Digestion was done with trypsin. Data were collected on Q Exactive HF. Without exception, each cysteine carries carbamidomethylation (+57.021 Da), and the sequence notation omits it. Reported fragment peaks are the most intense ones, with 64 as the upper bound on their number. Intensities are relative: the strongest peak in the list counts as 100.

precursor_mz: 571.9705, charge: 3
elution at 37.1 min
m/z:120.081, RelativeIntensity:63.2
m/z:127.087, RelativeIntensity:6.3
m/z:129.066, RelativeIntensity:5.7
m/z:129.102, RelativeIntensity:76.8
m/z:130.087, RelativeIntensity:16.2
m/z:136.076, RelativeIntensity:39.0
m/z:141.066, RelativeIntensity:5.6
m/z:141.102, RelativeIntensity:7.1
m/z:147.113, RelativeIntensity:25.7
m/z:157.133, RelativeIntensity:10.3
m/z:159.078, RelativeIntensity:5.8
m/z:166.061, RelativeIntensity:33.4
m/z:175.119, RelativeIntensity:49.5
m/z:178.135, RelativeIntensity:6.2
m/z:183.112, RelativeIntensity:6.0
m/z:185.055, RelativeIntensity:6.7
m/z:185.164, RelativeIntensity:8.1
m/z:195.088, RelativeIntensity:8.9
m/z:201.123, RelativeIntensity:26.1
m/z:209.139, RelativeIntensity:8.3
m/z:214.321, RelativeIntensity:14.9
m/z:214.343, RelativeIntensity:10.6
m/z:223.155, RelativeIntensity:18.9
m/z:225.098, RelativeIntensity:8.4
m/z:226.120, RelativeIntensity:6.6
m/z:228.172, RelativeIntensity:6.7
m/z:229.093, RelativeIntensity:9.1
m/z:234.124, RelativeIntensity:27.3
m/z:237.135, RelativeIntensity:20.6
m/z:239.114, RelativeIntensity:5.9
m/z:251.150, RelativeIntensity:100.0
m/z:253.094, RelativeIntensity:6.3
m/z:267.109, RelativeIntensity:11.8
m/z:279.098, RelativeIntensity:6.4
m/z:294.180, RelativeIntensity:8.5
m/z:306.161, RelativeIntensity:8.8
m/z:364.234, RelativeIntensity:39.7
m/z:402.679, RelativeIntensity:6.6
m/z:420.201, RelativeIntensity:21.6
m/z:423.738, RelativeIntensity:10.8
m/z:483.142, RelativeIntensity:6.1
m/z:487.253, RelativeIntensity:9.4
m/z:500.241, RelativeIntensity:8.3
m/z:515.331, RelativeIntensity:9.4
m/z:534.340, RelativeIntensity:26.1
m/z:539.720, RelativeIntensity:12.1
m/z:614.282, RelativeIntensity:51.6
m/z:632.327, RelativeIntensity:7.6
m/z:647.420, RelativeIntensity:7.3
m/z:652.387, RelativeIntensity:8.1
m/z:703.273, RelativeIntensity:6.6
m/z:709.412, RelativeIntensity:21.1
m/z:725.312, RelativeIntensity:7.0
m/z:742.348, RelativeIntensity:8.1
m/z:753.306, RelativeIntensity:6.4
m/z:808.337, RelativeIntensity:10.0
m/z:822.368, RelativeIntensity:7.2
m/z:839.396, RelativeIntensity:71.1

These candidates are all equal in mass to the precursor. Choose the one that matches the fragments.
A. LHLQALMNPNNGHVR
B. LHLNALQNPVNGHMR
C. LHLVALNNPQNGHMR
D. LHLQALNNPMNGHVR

C (LHLVALNNPQNGHMR).

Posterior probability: 99%
Peak assignments: y1 = 175.119 | y2 = 306.161 | y4 = 500.241 | y5 = 614.282 | y6 = 742.348 | y7 = 839.396 | y7++ = 420.201 | b2 = 251.150 | b3 = 364.234 | b5 = 534.340 | b6 = 647.420 | y6-NH3 = 725.312 | y7-NH3 = 822.368 | a2 = 223.155 | int. GH = 195.088 | int. PQ = 226.120 | int. NN = 229.093